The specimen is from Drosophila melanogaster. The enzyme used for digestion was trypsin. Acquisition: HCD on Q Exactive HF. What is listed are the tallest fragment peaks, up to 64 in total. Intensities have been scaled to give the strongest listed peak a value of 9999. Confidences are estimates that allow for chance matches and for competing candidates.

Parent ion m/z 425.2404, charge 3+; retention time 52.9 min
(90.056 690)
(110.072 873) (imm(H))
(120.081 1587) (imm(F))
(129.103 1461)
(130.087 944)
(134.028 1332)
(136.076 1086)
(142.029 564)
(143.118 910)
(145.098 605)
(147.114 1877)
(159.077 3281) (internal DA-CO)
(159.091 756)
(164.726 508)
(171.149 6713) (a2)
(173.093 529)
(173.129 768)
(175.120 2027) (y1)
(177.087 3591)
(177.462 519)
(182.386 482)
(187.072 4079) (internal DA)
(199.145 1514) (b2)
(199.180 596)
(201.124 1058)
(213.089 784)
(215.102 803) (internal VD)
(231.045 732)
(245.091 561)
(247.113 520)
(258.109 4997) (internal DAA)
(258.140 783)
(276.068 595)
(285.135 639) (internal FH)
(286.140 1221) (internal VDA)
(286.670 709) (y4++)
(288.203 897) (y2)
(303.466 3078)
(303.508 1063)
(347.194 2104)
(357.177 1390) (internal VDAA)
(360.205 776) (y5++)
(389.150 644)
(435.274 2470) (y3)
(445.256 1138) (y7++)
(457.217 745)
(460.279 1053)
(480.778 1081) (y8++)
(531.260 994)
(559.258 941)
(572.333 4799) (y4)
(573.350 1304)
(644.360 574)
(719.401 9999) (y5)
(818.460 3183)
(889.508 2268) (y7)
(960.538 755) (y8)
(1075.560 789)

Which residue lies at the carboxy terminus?
R, arginine.

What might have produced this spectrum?
VVDAAVFHFLR
Certainty: very high, 99%
Competing matches: none